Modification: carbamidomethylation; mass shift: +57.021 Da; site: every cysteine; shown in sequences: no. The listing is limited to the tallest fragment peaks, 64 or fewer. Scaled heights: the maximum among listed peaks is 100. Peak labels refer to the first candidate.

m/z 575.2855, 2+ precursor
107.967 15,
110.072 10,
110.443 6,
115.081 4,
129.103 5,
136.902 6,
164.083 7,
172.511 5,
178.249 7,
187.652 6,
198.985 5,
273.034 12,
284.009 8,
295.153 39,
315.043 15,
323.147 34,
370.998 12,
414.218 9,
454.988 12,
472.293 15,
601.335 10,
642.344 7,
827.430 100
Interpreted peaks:
immonium H: 110.072
a4: 295.153
b4: 323.147
y7^2+: 414.218
y4: 472.293
y5: 601.335
y7: 827.430
Peptide: AGGHPEEPLSR
Conf.: 90%
Modified residues: none; Formula: C48H76N16O17; Error: -0.9 ppm; Bond coverage: 3 of 10; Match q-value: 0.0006; Protein's organism: Homo sapiens; Measured neutral mass: 1148.556 Da; Stretches of unproven order: A1-H4, P5-E6, P8-R11

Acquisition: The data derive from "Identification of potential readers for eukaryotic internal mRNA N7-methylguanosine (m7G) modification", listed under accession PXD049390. Source organism: Homo sapiens. Experimental condition: strain: HepG2; material: cell lysate; extract: biotinylated RNA probe streptavidin pull-down; fraction: gel band 01. Proteins were subjected to digestion with trypsin. MS/MS acquired on Orbitrap Fusion Lumos.